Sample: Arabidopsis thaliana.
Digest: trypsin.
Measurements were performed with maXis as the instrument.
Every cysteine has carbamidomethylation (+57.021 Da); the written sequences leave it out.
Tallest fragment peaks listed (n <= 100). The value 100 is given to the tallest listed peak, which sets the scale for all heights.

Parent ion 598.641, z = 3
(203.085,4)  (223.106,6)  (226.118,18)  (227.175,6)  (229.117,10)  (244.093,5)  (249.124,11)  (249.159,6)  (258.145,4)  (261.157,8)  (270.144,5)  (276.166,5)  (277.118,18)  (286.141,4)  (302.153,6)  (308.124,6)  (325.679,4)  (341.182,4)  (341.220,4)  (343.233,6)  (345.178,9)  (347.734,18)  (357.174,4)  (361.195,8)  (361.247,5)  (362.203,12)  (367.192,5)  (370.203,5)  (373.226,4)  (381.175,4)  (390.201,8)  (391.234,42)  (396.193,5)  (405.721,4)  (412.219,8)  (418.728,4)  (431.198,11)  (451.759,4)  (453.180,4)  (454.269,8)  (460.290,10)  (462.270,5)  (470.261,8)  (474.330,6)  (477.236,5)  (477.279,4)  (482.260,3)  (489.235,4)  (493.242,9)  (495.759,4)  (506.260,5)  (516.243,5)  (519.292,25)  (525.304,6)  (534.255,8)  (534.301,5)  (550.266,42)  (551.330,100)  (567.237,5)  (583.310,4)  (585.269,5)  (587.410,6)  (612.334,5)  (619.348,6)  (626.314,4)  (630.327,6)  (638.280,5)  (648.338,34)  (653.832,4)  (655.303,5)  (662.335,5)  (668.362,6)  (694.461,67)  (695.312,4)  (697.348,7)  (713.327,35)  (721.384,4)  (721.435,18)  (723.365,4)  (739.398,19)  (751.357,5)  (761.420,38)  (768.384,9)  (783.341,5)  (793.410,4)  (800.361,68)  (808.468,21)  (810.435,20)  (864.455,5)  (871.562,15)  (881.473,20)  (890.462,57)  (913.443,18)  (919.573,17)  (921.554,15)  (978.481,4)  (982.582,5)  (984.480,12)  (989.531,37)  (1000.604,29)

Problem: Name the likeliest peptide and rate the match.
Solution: IINEPTAAALSYGMTNK - very high, 99%

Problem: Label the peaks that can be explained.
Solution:
227.18: b2
261.16: y2
270.14: internal-PTA
308.12: internal-SYG
341.18: internal-PTAA
341.22: b3
345.18: y3-NH3
357.17: internal-INE
362.20: y3
412.22: internal-PTAAA
453.18: internal-YGMT
470.26: b4
493.24: y4
525.30: internal-PTAAAL
550.27: y5
653.83: y13-H2O^2+
668.36: b6
695.31: y6-H2O
713.33: y6
721.38: b7-H2O
739.40: b7
783.34: y7-NH3
793.41: b8-NH3
800.36: y7
810.44: b8
881.47: b9
913.44: y8
984.48: y9